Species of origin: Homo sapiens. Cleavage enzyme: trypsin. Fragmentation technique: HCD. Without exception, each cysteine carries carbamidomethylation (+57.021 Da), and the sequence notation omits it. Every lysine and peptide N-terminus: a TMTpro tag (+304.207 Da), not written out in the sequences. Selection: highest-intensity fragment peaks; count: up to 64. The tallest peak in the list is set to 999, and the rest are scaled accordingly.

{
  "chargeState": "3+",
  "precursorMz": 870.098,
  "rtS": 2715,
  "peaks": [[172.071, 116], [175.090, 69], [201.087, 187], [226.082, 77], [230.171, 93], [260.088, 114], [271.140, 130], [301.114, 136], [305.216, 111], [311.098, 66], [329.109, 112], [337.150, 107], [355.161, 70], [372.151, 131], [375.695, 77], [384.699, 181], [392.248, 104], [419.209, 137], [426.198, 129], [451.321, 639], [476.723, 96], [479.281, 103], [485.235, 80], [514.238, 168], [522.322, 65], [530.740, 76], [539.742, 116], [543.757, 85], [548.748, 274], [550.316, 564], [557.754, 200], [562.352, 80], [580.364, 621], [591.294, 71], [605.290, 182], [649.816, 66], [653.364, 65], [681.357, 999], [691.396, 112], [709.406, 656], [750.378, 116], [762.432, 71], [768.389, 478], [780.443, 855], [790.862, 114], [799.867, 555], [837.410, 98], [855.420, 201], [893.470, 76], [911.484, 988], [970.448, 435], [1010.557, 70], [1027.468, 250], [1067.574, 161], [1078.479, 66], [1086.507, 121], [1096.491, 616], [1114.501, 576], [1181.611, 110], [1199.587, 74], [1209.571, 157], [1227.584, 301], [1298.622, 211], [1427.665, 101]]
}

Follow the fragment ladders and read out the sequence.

The neutral mass is 2607.272 Da for the 3+ precursor at m/z 870.098.

y ladder from the C-terminus, baseline water + proton = 19.018:
y1 451.321: +432.303 = K(+304.21)
y2 580.364: +129.043 = E
y3 709.406: +129.042 = E
y4 780.443: +71.037 = A
y5 911.484: +131.041 = M
y6 1010.557: +99.073 = V
y7 1067.574: +57.017 = G
y8 1181.611: +114.037 = N
Last y ion to MH+: 1426.67 = a gap of unknown composition

The b ladder begins at 1.007 (a proton) and is read from the N-terminus:
b1 392.248: +391.241 = S with the terminal +304.21
b2 479.281: +87.033 = S
b3 550.316: +71.035 = A
b4 681.357: +131.041 = M
b5 768.389: +87.032 = S
b6 855.420: +87.031 = S
b7 970.448: +115.028 = D
b8 1027.468: +57.020 = G
b9 1114.501: +87.033 = S
b10 1227.584: +113.083 = L/I
b11 1298.622: +71.038 = A
b12 1427.665: +129.043 = E

Peptide match SSAMSSDGSLAENGVMAEEK; calc. mass 2607.265 Da. The ladders do not distinguish L from I.

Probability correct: 99%
Peak labels: 172.071 = int(NG), 201.087 = int(AE), 260.088 = int(SDG), 271.140 = int(NGV), 301.114 = int(ENG), 305.216 = whole tag, 372.151 = int(AENG), 392.248 = b1+, 451.321 = y1+, 479.281 = b2+, 522.322 = a3+, 550.316 = b3+, 562.352 = y2-H2O+, 580.364 = y2+, 653.364 = a4+, 681.357 = b4+, 691.396 = y3-H2O+, 709.406 = y3+, 750.378 = b5-H2O+, 762.432 = y4-H2O+, 768.389 = b5+, 780.443 = y4+, 837.410 = b6-H2O+, 855.420 = b6+, 893.470 = y5-H2O+, 911.484 = y5+, 970.448 = b7+, 1010.557 = y6+, 1027.468 = b8+, 1067.574 = y7+, 1086.507 = a9+, 1096.491 = b9-H2O+, 1114.501 = b9+, 1181.611 = y8+, 1199.587 = a10+, 1209.571 = b10-H2O+, 1227.584 = b10+, 1298.622 = b11+, 1427.665 = b12+